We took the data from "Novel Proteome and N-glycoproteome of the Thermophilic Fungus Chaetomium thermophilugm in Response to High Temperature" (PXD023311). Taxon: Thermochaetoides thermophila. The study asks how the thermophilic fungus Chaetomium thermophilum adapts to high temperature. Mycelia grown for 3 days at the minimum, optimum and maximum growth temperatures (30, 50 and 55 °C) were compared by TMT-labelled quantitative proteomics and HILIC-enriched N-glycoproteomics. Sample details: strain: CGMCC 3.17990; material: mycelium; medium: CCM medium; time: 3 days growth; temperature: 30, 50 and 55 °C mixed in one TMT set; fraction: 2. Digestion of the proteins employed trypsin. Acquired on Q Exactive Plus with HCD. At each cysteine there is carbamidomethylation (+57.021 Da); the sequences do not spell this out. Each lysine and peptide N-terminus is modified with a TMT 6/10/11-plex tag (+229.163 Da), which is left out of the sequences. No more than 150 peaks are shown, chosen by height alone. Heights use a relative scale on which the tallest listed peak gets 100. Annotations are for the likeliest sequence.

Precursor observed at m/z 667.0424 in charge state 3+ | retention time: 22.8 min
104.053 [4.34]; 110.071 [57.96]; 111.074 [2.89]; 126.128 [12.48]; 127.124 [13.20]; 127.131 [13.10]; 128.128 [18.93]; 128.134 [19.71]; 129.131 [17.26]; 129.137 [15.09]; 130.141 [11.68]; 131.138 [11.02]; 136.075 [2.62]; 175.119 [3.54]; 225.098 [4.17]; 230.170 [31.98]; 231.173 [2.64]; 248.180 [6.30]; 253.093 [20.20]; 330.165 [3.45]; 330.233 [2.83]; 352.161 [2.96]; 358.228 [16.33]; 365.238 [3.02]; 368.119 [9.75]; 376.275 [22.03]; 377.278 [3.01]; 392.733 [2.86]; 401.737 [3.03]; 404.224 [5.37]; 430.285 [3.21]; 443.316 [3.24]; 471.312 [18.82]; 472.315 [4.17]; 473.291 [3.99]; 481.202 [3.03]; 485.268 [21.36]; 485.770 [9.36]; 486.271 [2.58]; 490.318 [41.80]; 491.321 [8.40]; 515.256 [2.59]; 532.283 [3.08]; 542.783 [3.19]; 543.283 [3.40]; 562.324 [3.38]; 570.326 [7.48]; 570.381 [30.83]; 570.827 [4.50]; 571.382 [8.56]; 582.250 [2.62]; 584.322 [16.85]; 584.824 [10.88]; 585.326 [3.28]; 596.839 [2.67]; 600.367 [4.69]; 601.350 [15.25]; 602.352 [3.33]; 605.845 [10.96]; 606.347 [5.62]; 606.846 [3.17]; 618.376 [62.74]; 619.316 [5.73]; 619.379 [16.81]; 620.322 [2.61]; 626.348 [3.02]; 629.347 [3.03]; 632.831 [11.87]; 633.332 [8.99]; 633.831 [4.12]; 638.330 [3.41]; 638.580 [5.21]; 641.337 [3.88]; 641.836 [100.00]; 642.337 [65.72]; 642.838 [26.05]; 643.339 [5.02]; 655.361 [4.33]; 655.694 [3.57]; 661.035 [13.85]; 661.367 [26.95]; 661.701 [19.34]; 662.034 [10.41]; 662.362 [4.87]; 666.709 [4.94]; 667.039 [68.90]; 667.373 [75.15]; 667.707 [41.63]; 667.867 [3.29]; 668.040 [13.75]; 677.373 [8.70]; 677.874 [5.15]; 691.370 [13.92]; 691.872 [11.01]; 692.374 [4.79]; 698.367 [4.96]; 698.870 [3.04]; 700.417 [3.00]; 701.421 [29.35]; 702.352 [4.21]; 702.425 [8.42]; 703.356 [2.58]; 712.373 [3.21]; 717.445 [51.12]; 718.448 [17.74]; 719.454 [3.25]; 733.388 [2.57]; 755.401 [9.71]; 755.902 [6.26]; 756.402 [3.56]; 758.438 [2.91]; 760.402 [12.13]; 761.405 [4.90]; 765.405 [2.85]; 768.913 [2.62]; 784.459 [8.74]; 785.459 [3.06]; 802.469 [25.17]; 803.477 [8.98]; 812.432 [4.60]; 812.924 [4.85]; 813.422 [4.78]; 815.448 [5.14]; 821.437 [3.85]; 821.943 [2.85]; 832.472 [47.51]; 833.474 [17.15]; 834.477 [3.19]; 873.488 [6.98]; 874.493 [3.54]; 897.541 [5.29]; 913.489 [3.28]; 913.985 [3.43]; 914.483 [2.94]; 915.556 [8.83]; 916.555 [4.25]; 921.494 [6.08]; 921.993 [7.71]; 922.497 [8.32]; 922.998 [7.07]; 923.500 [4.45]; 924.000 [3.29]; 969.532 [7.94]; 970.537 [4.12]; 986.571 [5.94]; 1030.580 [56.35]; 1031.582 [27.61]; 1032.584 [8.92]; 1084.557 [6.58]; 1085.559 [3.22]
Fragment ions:
- 104.053: M immonium
- 110.071: H immonium
- 111.074: H immonium isotope
- 126.128: tag reporter
- 127.124: tag reporter
- 127.131: tag reporter
- 128.128: tag reporter
- 128.134: tag reporter
- 129.131: tag reporter
- 129.137: tag reporter
- 130.141: tag reporter
- 131.138: tag reporter
- 225.098: int. DH-CO
- 230.170: cleaved tag
- 231.173: cleaved tag isotope
- 253.093: int. DH
- 330.165: int. TLD
- 330.233: a(1)
- 352.161: int. HDV
- 358.228: b(1)
- 368.119: int. DHD
- 376.275: y(1)
- 377.278: y(1) isotope
- 443.316: a(2)
- 471.312: b(2)
- 472.315: b(2) isotope
- 473.291: y(2)-NH3
- 481.202: int. LDHD
- 485.268: y(6)(2+)
- 485.770: y(6)(2+) isotope
- 486.271: y(6)(2+) 2nd isotope
- 490.318: y(2)
- 491.321: y(2) isotope
- 542.783: y(7)(2+)
- 543.283: y(7)(2+) isotope
- 570.381: b(3)
- 571.382: b(3) isotope
- 584.322: b(8)(2+)
- 584.824: b(8)(2+) isotope
- 585.326: b(8)(2+) 2nd isotope
- 600.367: y(3)-H2O
- 601.350: y(3)-NH3
- 602.352: y(3)-NH3 isotope
- 618.376: y(3)
- 619.379: y(3) isotope
- 632.831: b(9)-H2O(2+)
- 633.332: b(9)-H2O(2+) isotope
- 633.831: b(9)-H2O(2+) 2nd isotope
- 641.337: y(9)-NH3(2+)
- 641.836: b(9)(2+)
- 642.337: b(9)(2+) isotope
- 642.838: b(9)(2+) 2nd isotope
- 643.339: b(9)(2+) 3rd isotope
- 661.035: precursor-H2O(3+)
- 661.367: precursor-NH3(3+)
- 661.701: precursor-NH3(3+) isotope
- 662.034: precursor-NH3(3+) 2nd isotope
- 662.362: precursor-NH3(3+) 3rd isotope
- 667.039: precursor(3+)
- 667.373: precursor(3+) isotope
- 667.707: precursor(3+) 2nd isotope
- 668.040: precursor(3+) 3rd isotope
- 691.370: b(10)(2+)
- 691.872: b(10)(2+) isotope
- 692.374: b(10)(2+) 2nd isotope
- 700.417: y(4)-NH3
- 701.421: b(4)
- 702.425: b(4) isotope
- 717.445: y(4)
- 718.448: y(4) isotope
- 719.454: y(4) 2nd isotope
- 755.401: b(11)(2+)
- 755.902: b(11)(2+) isotope
- 756.402: b(11)(2+) 2nd isotope
- 784.459: b(5)-H2O
- 785.459: b(5)-H2O isotope
- 802.469: b(5)
- 803.477: b(5) isotope
- 815.448: y(5)-NH3
- 821.437: y(12)(2+)
- 821.943: y(12)(2+) isotope
- 832.472: y(5)
- 833.474: y(5) isotope
- 834.477: y(5) 2nd isotope
- 897.541: b(6)-H2O
- 915.556: b(6)
- 916.555: b(6) isotope
- 969.532: y(6)
- 970.537: y(6) isotope
- 1030.580: b(7)
- 1031.582: b(7) isotope
- 1032.584: b(7) 2nd isotope
- 1084.557: y(7)
- 1085.559: y(7) isotope
Candidates:
- QIVMTLDHDVQNK: 90%
Modified residues: only the fixed ones | Monoisotopic mass: 1998.0974 Da | Backbone bonds with an ion: 12 of 12 | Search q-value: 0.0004 | Protein's organism: Chaetomium thermophilum | Neutral mass: 1998.105 Da | Stretches of unproven order: none